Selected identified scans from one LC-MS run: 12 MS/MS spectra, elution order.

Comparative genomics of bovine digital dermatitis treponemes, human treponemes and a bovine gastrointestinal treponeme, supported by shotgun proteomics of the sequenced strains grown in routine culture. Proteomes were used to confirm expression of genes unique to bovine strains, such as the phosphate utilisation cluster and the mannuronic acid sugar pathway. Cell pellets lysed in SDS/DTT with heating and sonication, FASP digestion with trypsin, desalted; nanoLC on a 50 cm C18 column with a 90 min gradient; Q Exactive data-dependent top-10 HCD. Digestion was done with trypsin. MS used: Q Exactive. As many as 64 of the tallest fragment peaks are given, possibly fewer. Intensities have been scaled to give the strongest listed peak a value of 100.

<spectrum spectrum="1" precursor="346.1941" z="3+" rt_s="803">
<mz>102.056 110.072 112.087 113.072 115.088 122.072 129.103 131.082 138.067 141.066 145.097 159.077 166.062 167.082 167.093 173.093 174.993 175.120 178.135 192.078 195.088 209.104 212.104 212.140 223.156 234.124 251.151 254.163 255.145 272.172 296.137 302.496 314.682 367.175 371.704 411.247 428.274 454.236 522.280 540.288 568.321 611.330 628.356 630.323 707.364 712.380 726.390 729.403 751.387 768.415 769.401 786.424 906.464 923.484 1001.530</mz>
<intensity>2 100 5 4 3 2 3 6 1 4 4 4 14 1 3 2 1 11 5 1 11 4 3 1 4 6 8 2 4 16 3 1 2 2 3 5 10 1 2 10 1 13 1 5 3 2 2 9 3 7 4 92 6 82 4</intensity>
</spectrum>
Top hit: IHGTAERPR (prob. 99%)
Calculated mass: 1035.5574 Da | From protein: Large ribosomal subunit protein uL18 (rplR, A0A0B7H2R4)
Peak identities: imm(H) = 110.072, y7 = 786.424, y8 = 923.484, y2 = 272.172, y5-NH3 = 611.330, HG internal = 195.088, y1 = 175.120, y3 = 428.274, y4-NH3 = 540.288, y6 = 729.403, b2 = 251.151, y7-H2O = 768.415, GT-CO internal = 131.082, y8-NH3 = 906.464, imm(R-NH3) = 112.087, y3-NH3 = 411.247, GT internal = 159.077, y7-NH3 = 769.401, y2-NH3 = 255.145, a2 = 223.156, GT-H2O internal = 141.066, TA-CO internal = 145.097, HG-CO internal = 167.093, HGT internal = 296.137, imm(E) = 102.056, y6-NH3 = 712.380, TA internal = 173.093, y5++ = 314.682, y2-H2O = 254.163, HGTA internal = 367.175, y5 = 628.356

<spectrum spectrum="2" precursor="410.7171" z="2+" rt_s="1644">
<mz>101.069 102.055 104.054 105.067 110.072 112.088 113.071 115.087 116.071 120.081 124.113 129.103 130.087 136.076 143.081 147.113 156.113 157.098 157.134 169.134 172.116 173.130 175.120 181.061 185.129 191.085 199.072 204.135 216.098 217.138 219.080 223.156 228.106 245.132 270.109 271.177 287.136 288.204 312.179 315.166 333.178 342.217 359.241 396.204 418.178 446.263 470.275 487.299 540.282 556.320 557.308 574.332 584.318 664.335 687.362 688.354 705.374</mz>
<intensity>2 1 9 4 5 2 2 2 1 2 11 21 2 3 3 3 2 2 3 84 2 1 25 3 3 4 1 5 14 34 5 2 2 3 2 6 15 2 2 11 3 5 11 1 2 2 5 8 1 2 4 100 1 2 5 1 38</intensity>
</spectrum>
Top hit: GVSMIEGK (prob. 90%)
Calculated mass: 819.4160 Da
Peak identities: a2 = 129.103, y3-H2O = 315.166, imm(M) = 104.054, y2 = 204.135, y3 = 333.178, y1 = 147.113, y4 = 446.263, y6 = 664.335, b2 = 157.098, y1-NH3 = 130.087, imm(E) = 102.055
Probably co-isolated: LMSQALR, charge 2, m/z 409.73; its peaks: y1 = 175.120, b2 = 245.132, y2 = 288.204, y3 = 359.241, y4 = 487.299, y5 = 574.332, y6 = 705.374

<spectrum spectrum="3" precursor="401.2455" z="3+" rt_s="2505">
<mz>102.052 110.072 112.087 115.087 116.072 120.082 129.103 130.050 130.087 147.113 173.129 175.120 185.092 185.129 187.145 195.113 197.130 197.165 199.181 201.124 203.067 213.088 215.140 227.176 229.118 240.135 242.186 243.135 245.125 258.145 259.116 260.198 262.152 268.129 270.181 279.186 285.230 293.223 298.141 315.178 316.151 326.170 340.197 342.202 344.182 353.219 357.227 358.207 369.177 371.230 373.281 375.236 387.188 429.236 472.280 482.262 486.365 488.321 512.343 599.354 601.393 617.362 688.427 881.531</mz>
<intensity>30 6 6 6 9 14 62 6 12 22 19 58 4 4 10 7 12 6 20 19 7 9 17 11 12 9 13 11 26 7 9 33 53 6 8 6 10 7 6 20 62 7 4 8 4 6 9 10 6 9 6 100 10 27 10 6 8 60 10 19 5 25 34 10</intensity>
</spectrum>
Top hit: LKETLEILSR (prob. 99%)
Calculated mass: 1200.7078 Da | From protein: Elongation factor G (fusA, A0A0B7GWM9)
Peak identities: y3 = 375.236, y4 = 488.321, y1 = 175.120, y2 = 262.152, y2-NH3 = 245.125, y5 = 617.362, y5-H2O = 599.354, b2 = 242.186, y3-NH3 = 358.207, b4 = 472.280, b3 = 371.230, y3-H2O = 357.227, ETL-H2O internal = 326.170, imm(R-NH3) = 112.087, b3-H2O = 353.219, ETL internal = 344.182

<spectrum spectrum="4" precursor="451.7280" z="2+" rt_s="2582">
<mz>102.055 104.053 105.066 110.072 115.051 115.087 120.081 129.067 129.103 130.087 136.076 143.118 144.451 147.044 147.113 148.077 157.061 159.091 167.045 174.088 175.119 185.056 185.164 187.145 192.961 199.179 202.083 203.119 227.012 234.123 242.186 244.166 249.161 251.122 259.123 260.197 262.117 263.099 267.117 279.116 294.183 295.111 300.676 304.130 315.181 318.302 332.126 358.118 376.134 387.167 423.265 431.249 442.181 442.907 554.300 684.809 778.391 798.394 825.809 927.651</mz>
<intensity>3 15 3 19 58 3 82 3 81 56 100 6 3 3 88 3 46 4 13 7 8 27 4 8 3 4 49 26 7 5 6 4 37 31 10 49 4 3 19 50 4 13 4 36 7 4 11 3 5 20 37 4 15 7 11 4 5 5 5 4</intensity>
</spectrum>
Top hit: SNFMYLK (prob. 98%)
Calculated mass: 901.4368 Da | From protein: PASTA domain-containing protein (FUT82_09325, A0A0B7GWH7)
Peak identities: imm(Y) = 136.076, y1 = 147.113, imm(F) = 120.081, y1-H2O = 129.103, y1-NH3 = 130.087, FM internal = 279.116, b2 = 202.083, y2 = 260.197, y3 = 423.265, FM-CO internal = 251.122, b2-NH3 = 185.056, MY-CO internal = 267.117, imm(M) = 104.053, FMY internal = 442.181, MY internal = 295.111, y4 = 554.300, b3-NH3 = 332.126, a2 = 174.088, y2-H2O = 242.186, NF-CO internal = 234.123, y6-NH3 = 798.394, NF internal = 262.117

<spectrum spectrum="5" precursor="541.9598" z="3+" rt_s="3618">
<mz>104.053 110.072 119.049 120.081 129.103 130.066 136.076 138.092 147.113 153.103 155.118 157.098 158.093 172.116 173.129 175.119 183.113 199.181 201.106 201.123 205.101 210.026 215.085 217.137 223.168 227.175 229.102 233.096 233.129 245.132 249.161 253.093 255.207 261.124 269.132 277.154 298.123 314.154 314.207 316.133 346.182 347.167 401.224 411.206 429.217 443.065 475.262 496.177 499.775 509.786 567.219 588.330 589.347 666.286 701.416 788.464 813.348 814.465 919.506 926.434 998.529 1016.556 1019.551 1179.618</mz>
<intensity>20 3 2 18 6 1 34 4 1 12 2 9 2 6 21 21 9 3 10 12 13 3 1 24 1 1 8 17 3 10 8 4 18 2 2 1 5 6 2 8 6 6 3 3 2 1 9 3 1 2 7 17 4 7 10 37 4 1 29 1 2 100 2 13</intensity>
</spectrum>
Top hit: VTMLYPMSILKGDR (prob. 99%)
Calculated mass: 1622.8524 Da
Peak identities: y9 = 1016.556, y7 = 788.464, imm(Y) = 136.076, y8 = 919.506, ML-CO internal = 217.137, a2 = 173.129, y1 = 175.119, imm(M) = 104.053, TM internal = 233.096, TM-CO internal = 205.101, y10 = 1179.618, b2 = 201.123, PM-CO internal = 201.106, ML internal = 245.132, y4 = 475.262, b2-H2O = 183.113, PM internal = 229.102, LY-CO internal = 249.161, PMS internal = 316.133, y3 = 347.167, b3-H2O = 314.154, PMS-H2O internal = 298.123, YP-CO internal = 233.129, IL-CO internal = 199.181, PMSI internal = 429.217, y1-NH3 = 158.093, SIL internal = 314.207, YP internal = 261.124, y9-H2O++ = 499.775, LY internal = 277.154, IL internal = 227.175, TM-H2O internal = 215.085
Probably co-isolated: DHNEAVFLILENGR, charge 3, m/z 542.95; its peaks: b2 = 253.093, y3 = 346.182, b4 = 496.177, b5 = 567.219, b6 = 666.286, b7 = 813.348, b8 = 926.434

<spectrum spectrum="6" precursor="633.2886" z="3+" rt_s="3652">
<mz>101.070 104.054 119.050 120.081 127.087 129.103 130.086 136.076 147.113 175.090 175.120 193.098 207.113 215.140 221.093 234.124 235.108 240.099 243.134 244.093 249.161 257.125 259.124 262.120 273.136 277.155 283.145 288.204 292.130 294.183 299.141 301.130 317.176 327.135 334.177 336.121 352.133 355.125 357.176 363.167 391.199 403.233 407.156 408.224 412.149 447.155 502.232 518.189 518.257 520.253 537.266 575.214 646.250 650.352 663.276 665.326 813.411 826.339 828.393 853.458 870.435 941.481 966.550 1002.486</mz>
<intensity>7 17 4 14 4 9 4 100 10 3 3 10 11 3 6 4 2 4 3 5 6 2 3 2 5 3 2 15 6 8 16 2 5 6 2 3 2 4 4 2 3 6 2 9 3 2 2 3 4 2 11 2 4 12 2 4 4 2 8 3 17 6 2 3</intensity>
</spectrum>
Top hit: AYQQDGYAMGYLENFK (prob. 98%)
Calculated mass: 1896.8352 Da | From protein: Flagellar hook protein FlgE (flgE, Q56326)
Peak identities: imm(Y) = 136.076, y7 = 870.435, imm(M) = 104.054, imm(F) = 120.081, y5 = 650.352, y4 = 537.266, a2 = 207.113, y1 = 147.113, GY-CO internal = 193.098, y1-H2O = 129.103, y3 = 408.224, y2 = 294.183, imm(Q) = 101.070, YQ internal = 292.130, GY internal = 221.093, QD internal = 244.093, y1-NH3 = 130.086, NF-CO internal = 234.124, y6 = 813.411, LEN internal = 357.176, b6-NH3 = 646.250, LE internal = 243.134, y3-NH3 = 391.199, y2-NH3 = 277.155, LE-CO internal = 215.140, DGY internal = 336.121, b2 = 235.108, b6 = 663.276, NF internal = 262.120, QQ internal = 257.125, b3 = 363.167, DGYA internal = 407.156, MGY internal = 352.133, b7 = 826.339, GYL internal = 334.177

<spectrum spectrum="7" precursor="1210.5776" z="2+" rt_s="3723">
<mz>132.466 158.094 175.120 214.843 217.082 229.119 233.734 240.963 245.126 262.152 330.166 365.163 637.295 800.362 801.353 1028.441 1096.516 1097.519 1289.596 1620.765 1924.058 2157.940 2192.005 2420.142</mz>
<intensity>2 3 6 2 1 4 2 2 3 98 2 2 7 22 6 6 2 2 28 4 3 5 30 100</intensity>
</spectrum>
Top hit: IDTTTNSVIADAFRDYPYDSR (prob. 90%)
Calculated mass: 2419.1292 Da
Peak identities: prec = 2420.142, y2 = 262.152, y19 = 2192.005, y10 = 1289.596, y6 = 800.362, y5 = 637.295, y1 = 175.120, b2 = 229.119, y2-NH3 = 245.126, y1-NH3 = 158.094, y19++ = 1096.516, b3 = 330.166, DT internal = 217.082

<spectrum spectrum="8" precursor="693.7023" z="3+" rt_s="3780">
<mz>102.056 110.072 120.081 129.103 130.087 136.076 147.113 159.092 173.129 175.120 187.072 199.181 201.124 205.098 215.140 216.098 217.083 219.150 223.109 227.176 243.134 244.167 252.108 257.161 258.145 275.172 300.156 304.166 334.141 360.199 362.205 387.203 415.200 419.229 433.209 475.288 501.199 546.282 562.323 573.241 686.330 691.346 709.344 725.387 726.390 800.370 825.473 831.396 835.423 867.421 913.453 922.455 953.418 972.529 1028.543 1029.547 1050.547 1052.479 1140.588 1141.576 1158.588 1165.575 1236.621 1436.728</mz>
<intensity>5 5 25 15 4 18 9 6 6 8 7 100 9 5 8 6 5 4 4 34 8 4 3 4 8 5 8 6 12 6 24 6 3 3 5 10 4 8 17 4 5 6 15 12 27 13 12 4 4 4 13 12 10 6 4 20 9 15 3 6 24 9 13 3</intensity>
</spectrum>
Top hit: LITDVTSIADKSFNAAAWR (prob. 90%)
Calculated mass: 2078.0797 Da
Peak identities: a2 = 199.181, b2 = 227.176, imm(F) = 120.081, b10 = 1029.547, y11 = 1236.621, y8 = 922.455, b8-H2O = 825.473, y9 = 1050.547, y10 = 1165.575, IAD internal = 300.156, y1 = 175.120, imm(W) = 159.092, y7 = 835.423, y13 = 1436.728
Probably co-isolated: SYAHNLNLIVEDYWGQR, charge 3, m/z 693.34; its peaks: y3 = 360.199, y4 = 546.282, b5 = 573.241, b6 = 686.330, y5 = 709.344, b7 = 800.370, b8 = 913.453, y7 = 953.418, y8 = 1052.479

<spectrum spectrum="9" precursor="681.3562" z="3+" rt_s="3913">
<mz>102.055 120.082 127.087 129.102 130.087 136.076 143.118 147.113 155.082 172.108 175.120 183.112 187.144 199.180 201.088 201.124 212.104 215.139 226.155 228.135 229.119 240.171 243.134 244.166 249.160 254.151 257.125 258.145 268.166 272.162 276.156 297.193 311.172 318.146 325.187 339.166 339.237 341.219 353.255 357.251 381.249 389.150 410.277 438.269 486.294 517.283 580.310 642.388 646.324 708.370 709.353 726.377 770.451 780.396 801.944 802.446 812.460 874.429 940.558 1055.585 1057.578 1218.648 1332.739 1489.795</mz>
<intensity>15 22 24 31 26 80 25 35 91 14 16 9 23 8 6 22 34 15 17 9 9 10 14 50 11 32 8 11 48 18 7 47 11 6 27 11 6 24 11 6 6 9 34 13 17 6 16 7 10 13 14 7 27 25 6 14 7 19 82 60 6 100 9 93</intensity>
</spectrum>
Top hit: QGAVLEAGLTDIEVEC(cam)LPK (prob. 90%)
Calculated mass: 2041.0402 Da | From protein: Large ribosomal subunit protein bL25 (rplY, A0A0B7GS07)
Peak identities: y2 = 244.166, y1 = 147.113, y1-H2O = 129.102, y1-NH3 = 130.087, y7 = 874.429, y2-H2O = 226.155, b6-H2O = 580.310, imm(E) = 102.055, b8-NH3 = 709.353, b8-H2O = 708.370, b4-NH3 = 339.166, y5 = 646.324, b3 = 257.125, b8 = 726.377, y4 = 517.283, y3 = 357.251, y3-H2O = 339.237
Probably co-isolated: LGPGLIGTIYDGIQRPLEK, charge 3, m/z 680.72; its peaks: b3 = 268.166, y2 = 276.156, b4 = 325.187, b5 = 438.269, y4 = 486.294, y6 = 770.451, y8 = 940.558, y9 = 1055.585, y10 = 1218.648, y13 = 1489.795

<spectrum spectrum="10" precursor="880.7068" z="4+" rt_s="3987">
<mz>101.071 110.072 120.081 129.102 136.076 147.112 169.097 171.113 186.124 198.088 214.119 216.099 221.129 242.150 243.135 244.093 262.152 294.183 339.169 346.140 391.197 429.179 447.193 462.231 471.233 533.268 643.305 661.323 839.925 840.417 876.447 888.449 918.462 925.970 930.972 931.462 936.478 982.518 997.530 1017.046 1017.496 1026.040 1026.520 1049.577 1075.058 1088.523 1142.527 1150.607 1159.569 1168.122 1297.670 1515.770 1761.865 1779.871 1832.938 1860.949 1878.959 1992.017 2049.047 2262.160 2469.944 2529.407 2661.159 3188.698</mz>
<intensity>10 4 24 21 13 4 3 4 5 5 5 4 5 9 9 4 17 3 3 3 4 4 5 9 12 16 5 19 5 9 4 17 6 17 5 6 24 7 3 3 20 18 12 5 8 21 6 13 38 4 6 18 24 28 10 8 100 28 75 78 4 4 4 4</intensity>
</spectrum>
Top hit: QRADLGAYQNRLEYTVIGVNVAAENLQAAESR (prob. 99%)
Calculated mass: 3518.7866 Da
Peak identities: b16 = 1878.959, b20 = 2262.160, b18 = 2049.047, y11 = 1159.569, b15 = 1779.871, b17 = 1992.017, b15-H2O = 1761.865, y10 = 1088.523, y9 = 1017.496, y6 = 661.323, b13 = 1515.770, y8 = 888.449, y2 = 262.152, y5 = 533.268, imm(Y) = 136.076, b4 = 471.233, a1 = 101.071, LE internal = 243.135, y4 = 462.231, LQ internal = 242.150, b16-H2O = 1860.949, b16-NH3++ = 931.462, y11-NH3 = 1142.527, y6-H2O = 643.305, VN-CO internal = 186.124, VN internal = 214.119, b16-H2O++ = 930.972, b14++ = 839.925, EN internal = 244.093, prec-NH3++++ = 876.447, LG internal = 171.113, EN-CO internal = 216.099, y3 = 391.197

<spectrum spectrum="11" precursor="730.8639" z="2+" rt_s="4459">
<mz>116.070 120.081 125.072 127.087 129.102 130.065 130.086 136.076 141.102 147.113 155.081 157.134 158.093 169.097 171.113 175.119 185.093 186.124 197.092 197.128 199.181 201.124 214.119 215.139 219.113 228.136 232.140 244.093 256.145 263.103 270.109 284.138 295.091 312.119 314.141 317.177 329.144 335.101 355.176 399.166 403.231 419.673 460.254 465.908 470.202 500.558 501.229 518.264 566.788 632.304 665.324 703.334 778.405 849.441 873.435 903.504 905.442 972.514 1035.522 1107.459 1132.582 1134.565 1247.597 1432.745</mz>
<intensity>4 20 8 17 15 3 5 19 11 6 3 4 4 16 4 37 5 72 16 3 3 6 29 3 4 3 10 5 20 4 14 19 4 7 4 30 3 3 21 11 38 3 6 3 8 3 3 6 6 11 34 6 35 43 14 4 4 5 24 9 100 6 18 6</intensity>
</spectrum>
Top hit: NVDPWAIFDVER (prob. 99%)
Calculated mass: 1459.7096 Da | From protein: Flagellar M-ring protein (fliF, A0A0B7GQF1)
Peak identities: y9 = 1132.582, a2 = 186.124, y7 = 849.441, y3 = 403.231, y1 = 175.119, y6 = 778.405, y5 = 665.324, b2 = 214.119, y8 = 1035.522, PWA internal = 355.176, PW-CO internal = 256.145, imm(F) = 120.081, PW internal = 284.138, y10 = 1247.597, b2-NH3 = 197.092, DPW internal = 399.166, DPWA internal = 470.202, b3-NH3 = 312.119, y9++ = 566.788, y4 = 518.264, y1-NH3 = 158.093, FD internal = 263.103, y4-NH3 = 501.229, b3 = 329.144
Probably co-isolated: SSC(cam)M(ox)PVMGVAAIVGLAGDVEGR, charge 3, m/z 731.36; its peaks: y2 = 232.140, b3 = 335.101, y4 = 460.254, y7 = 703.334, y9 = 873.435, y10 = 972.514, b11 = 1107.459

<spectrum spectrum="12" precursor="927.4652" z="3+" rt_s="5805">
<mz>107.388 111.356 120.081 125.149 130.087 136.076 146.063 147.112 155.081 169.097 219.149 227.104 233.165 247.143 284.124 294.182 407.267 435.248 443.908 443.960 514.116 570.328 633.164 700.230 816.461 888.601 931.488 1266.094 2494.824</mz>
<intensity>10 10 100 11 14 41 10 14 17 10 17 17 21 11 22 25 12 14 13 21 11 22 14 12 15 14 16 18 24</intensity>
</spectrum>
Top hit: VFSNIDLYGPEVSEGIEDFVYLFK (prob. 90%)
Calculated mass: 2779.3633 Da | From protein: Adenosine deaminase (FUT82_15755, A0A0B7GX90)
Peak identities: imm(F) = 120.081, imm(Y) = 136.076, y2 = 294.182, GPE internal = 284.124, y4 = 570.328, PE internal = 227.104, GP internal = 155.081, a2 = 219.149, y7 = 931.488, y6 = 816.461, y1-NH3 = 130.087, y1 = 147.112, y3 = 407.267, b2 = 247.143